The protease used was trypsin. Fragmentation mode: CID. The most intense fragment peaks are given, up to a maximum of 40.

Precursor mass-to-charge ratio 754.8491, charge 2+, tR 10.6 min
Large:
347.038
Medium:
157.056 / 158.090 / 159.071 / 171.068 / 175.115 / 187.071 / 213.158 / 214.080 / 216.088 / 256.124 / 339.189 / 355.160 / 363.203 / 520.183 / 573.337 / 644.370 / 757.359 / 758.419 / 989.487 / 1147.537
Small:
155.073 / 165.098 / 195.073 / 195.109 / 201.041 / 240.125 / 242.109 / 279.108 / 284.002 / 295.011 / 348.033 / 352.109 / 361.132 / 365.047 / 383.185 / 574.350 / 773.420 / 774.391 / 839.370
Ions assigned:
157.056	b2-H2O
158.090	y1-NH3
175.115	y1
214.080	b3-H2O
361.132	b4
363.203	y3
573.337	y5
574.350	y5+i
644.370	y6
773.420	y7
989.487	y9
1147.537	y11
Candidates, best first: {"SSGEGTSEEAPLSTR as its M+1 isotope": "secure, 99%"}
Monoisotopic mass: 1506.6798 Da
Share of listed intensity explained: 31%
Cleavages seen: 7 of 14
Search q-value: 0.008
Precursor neutral mass: 1507.684 Da (M+1 peak)
Residues whose order the peaks leave open: S1-E4, G5-T6, S7-E8, P11-L12, S13-T14